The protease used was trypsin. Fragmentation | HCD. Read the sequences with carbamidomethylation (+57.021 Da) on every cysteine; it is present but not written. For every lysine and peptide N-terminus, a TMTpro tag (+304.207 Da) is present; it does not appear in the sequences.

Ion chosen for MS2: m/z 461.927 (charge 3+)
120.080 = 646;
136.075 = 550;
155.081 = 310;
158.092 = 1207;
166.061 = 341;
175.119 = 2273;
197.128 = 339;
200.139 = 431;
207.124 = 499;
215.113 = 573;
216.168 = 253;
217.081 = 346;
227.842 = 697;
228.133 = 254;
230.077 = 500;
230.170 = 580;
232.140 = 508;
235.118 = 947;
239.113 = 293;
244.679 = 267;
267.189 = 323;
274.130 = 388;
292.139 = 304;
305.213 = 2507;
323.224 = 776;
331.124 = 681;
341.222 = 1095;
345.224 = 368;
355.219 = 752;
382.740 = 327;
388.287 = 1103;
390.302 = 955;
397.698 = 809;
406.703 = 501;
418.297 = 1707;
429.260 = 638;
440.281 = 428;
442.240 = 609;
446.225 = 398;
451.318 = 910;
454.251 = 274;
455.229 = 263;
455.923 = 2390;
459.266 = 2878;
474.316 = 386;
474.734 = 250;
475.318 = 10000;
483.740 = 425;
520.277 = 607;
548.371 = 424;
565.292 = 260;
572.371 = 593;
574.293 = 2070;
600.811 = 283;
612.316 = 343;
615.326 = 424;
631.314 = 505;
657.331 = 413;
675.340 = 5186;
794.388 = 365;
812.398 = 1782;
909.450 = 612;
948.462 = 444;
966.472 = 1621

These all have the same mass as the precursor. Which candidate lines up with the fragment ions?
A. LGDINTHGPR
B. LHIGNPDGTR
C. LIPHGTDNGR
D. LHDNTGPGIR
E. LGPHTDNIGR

Candidate E: LGPHTDNIGR. Matched b and y ions per candidate: 7 for A, 4 for B, 5 for C, 6 for D and 17 for E.

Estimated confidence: 99%
Annotation:
ion	m/z
y1+	175.119
y2+	232.140
y3+	345.224
y4+	459.266
y5+	574.293
y6+	675.340
y7+	812.398
y7++	406.703
y8+	909.450
y8++	455.229
y9+	966.472
y9++	483.740
b1+	418.297
b2+	475.318
b3+	572.371
b4++	355.219
b7++	520.277
y1-NH3+	158.092
y2-NH3+	215.113
y4-NH3+	442.240
y6-H2O+	657.331
y7-H2O+	794.388
y7-H2O++	397.698
y8-H2O++	446.225
y9-H2O+	948.462
y9-H2O++	474.734
b6-H2O++	454.251
a1+	390.302
prec-H2O+++	455.923
internal GP	155.081
internal NI-CO	200.139
internal PH-CO	207.124
internal TD	217.081
internal NI	228.133
internal DN	230.077
internal PH	235.118
internal HT	239.113
internal GPH	292.139
internal TDN	331.124
whole tag	305.213